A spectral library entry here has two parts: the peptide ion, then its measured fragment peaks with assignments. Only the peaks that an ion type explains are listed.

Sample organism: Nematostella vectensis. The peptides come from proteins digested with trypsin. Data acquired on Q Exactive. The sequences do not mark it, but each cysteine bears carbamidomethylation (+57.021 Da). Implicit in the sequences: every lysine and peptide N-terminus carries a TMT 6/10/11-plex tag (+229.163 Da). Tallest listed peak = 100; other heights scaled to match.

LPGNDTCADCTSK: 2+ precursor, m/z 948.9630
1554.666 / 10 (y_12)
1171.526 / 7 (y_8)
1070.478 / 4 (y_7)
910.447 / 5 (y_6)
839.410 / 6 (y_5)
724.383 / 18 (y_4)
564.352 / 4 (y_3)
546.343 / 8 (y_3-18)
463.306 / 8 (y_2)
384.150 / 6 (internal PGND)
376.274 / 9 (y_1)
343.253 / 52 (b_1)
315.258 / 34 (a_1)
230.169 / 100 (cleaved tag)
Posterior probability: 99%

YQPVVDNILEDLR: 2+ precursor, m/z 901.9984
1515.784 / 13 (b_11)
1410.754 / 7 (y_12)
1393.729 / 8 (y_12-17)
1282.696 / 48 (y_11)
1158.630 / 7 (b_8)
1086.574 / 5 (y_9)
1045.549 / 13 (b_7)
987.506 / 6 (y_8)
931.504 / 18 (b_6)
893.485 / 4 (precursor-17^2)
872.481 / 28 (y_7)
855.455 / 4 (y_7-17)
816.479 / 8 (b_5)
717.411 / 13 (b_4)
689.417 / 4 (a_4)
645.355 / 3 (y_5)
521.291 / 51 (b_2)
493.296 / 15 (a_2)
411.223 / 4 (internal PVVD)
403.229 / 7 (y_3)
393.232 / 44 (b_1)
365.237 / 18 (a_1)
288.202 / 100 (y_2)
271.176 / 5 (y_2-17)
230.169 / 53 (cleaved tag)
175.118 / 27 (y_1)
158.092 / 5 (y_1-17)
136.075 / 4 (immonium Y)
Posterior probability: 99%

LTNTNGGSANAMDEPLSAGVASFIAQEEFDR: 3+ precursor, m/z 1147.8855
1626.770 / 13 (y_15)
1605.733 / 32 (b_14)
1539.722 / 13 (y_14)
1476.693 / 18 (b_13)
1468.700 / 24 (y_13)
1361.659 / 15 (b_12)
1312.611 / 48 (y_11)
1241.572 / 33 (y_10)
1230.624 / 100 (b_11)
1159.587 / 23 (b_10)
1045.539 / 23 (b_9)
1007.479 / 21 (y_8)
974.505 / 27 (b_8)
894.390 / 45 (y_7)
887.477 / 15 (b_7)
823.357 / 14 (y_6)
773.430 / 19 (b_5)
695.297 / 19 (y_5)
566.257 / 15 (y_4)
437.213 / 20 (y_3)
343.253 / 16 (b_1)
298.175 / 20 (internal PLS)
280.165 / 29 (internal PLS-18)
245.076 / 14 (internal DE)
230.169 / 46 (cleaved tag)
211.144 / 20 (internal PL)
183.149 / 42 (internal PL-28)
175.118 / 94 (y_1)
Posterior probability: 99%